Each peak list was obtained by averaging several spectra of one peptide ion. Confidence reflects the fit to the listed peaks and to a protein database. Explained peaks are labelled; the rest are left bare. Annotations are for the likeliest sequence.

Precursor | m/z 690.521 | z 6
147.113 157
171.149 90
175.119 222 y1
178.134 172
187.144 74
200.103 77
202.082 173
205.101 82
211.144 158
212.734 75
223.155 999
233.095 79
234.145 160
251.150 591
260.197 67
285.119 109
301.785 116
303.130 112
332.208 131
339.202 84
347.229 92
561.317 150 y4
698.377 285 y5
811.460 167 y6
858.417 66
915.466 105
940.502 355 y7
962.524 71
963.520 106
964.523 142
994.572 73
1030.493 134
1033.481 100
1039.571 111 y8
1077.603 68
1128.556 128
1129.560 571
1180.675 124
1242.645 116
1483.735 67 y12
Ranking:
1. PN[Deamidated]GVIRN[Deamidated]SDVAKGVVETSLNVGVVTM[Oxidation]TDNNVEIHC[Carbamidomethyl]LIR (0.20)
2. PN[Deamidated]GVIRNSDVAKGVVETSLN[Deamidated]VGVVTM[Oxidation]TDNNVEIHC[Carbamidomethyl]LIR (0.20)
3. PN[Deamidated]GVIRNSDVAKGVVETSLNVGVVTM[Oxidation]TDNN[Deamidated]VEIHC[Carbamidomethyl]LIR (0.05)
4. something unlisted (0.55)

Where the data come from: This one is from Escherichia coli. Fragmentation = HCD.